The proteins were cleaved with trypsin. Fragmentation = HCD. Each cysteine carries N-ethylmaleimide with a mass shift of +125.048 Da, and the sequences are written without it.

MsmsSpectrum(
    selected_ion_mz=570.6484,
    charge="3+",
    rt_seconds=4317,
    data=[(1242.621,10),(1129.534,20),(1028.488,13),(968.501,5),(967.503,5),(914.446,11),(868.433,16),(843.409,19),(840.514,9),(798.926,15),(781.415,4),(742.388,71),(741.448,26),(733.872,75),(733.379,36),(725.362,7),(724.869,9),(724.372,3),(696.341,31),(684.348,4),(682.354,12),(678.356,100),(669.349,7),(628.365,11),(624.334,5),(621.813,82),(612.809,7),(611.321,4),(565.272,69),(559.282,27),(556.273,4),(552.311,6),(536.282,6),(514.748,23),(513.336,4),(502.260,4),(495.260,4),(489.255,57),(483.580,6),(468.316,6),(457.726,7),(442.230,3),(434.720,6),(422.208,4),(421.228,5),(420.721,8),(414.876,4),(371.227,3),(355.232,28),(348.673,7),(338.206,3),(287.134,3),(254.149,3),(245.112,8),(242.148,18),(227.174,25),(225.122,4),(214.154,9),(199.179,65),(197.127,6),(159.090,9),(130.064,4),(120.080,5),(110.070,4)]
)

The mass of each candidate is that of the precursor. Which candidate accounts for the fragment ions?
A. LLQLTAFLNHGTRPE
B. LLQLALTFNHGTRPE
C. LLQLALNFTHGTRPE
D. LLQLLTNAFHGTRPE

LLQLLTNAFHGTRPE, choice D.

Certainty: 0.99
Assignments: 110.070: immonium H, 120.080: immonium F, 199.179: a(2)+, 214.154: int. LQ-CO, 227.174: b(2)+, 242.148: int. LQ, 245.112: y(2)+, 287.134: int. TNA, 338.206: b(3)-NH3+, 348.673: y(6)++, 355.232: b(3)+, 422.208: y(7)++, 457.726: y(8)++, 468.316: b(4)+, 495.260: y(13)+++, 502.260: y(4)+, 514.748: y(9)++, 559.282: y(5)+, 565.272: y(10)++, 612.809: y(11)-H2O++, 621.813: y(11)++, 669.349: y(12)-H2O++, 678.356: y(12)++, 696.341: y(6)+, 733.379: y(13)-H2O++, 733.872: y(13)-NH3++, 742.388: y(13)++, 798.926: y(14)++, 843.409: y(7)+, 914.446: y(8)+, 1028.488: y(9)+, 1129.534: y(10)+, 1242.621: y(11)+